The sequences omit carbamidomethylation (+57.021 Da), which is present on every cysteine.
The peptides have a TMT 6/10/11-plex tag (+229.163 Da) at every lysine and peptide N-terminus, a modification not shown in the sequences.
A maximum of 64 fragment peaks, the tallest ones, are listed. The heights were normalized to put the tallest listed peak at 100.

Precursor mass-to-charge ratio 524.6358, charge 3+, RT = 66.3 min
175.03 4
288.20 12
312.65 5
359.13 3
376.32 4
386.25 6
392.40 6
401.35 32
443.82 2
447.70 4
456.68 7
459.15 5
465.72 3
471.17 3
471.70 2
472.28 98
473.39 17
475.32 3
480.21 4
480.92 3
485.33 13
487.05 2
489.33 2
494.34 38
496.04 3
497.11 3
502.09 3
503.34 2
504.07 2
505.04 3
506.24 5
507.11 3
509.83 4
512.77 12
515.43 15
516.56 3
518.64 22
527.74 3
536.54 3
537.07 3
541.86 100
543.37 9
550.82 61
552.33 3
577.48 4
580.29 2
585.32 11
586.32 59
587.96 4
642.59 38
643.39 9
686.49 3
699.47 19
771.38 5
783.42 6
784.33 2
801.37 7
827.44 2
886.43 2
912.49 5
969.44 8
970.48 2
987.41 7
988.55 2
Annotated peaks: 175.03 (y1 +R), 288.20 (y2 +L), 472.28 (y4 +AI), 585.32 (y5 +I), 686.49 (y6 +T), 801.37 (y7 +D), 465.72 (y8++ +E), 359.13 (b1 +E), 543.37 (b3 +PS), 771.38 (b5 +VE), 886.43 (b6 +D), 443.82 (b6++), 987.41 (b7 +T), 494.34 (b7++), 550.82 (b8++ +I), 586.32 (b9++ +A), 699.47 (b11++ +IL), 969.44 (b7-H2O), 485.33 (b7-H2O++), 541.86 (b8-H2O++), 401.35 (y3 or y7++), 515.43 (y9++ or a3), 642.59 (b10++ or b4), 518.64 (prec-H2O+++), 473.39 (y4 isotope), 970.48 (b7-H2O isotope), 988.55 (b7 isotope)
Best hit: EPSVEDTIAILR, 99%
Modifications: only the fixed ones | Mass error: +5.5 ppm | Intensity explained: 81% | Bond coverage: 10 of 11 | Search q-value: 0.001 | Protein match: Chaperone protein ClpB (clpB, P63285) | Order not shown by the fragments: P2-S3

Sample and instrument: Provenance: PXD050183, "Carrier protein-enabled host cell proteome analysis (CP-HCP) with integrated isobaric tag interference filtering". The sample was prepared from Escherichia coli. Sample conditions: strain: DH5-alpha; material: cell lysate digest; medium: LB broth. Enzymatic digestion was performed using trypsin. Mass spectrometer: Orbitrap Fusion. Fragmentation method: CID. Fragment m/z values are accurate only to about 0.5.